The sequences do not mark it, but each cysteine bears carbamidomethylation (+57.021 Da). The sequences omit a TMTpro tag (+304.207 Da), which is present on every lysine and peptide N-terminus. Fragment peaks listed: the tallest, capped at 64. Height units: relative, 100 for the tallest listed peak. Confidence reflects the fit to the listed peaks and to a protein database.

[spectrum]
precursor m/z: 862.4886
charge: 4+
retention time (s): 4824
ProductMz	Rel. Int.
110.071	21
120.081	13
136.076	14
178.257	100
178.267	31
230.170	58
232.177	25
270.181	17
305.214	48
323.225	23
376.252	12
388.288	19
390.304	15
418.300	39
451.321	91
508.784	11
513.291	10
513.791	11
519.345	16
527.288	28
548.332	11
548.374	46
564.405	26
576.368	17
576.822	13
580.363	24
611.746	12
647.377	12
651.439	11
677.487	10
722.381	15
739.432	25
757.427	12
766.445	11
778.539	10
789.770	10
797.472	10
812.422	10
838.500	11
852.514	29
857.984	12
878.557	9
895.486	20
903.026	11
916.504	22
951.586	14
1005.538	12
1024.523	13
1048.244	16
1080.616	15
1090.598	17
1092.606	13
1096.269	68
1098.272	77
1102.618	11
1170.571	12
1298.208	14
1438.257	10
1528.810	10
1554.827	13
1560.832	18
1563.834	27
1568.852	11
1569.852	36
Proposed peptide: ITGYIVEYKEEGKEEWEK - 0.99
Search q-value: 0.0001; From protein: Titin (Ttn, A2ASS6); Protein positions: 18241-18258; Taxon: Mus musculus; Order taken from the database: G12-K13
Ions assigned: 451.321 y1, 580.363 y2, 766.445 y3, 895.486 y4, 1024.523 y5, 757.427 y7(2+), 1102.618 y10(2+), 789.770 y11(3+), 1298.208 y13(2+), 418.300 b1, 519.345 b2, 576.368 b3, 739.432 b4, 852.514 b5, 951.586 b6, 1080.616 b7, 838.500 b9(2+), 903.026 b10(2+), 390.304 a1, 548.374 a3, 857.984 precursor-H2O(4+), 136.076 immonium Y, 305.214 cleaved tag

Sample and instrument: The sample derives from Mus musculus. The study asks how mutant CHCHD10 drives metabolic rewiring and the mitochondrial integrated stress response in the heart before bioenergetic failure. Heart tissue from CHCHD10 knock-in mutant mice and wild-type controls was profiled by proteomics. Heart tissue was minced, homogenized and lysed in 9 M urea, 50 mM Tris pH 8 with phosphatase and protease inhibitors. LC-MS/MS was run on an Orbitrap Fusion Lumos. Conditions of this sample: material: heart. The proteins were cleaved with trypsin. Acquisition: HCD on Orbitrap Fusion Lumos.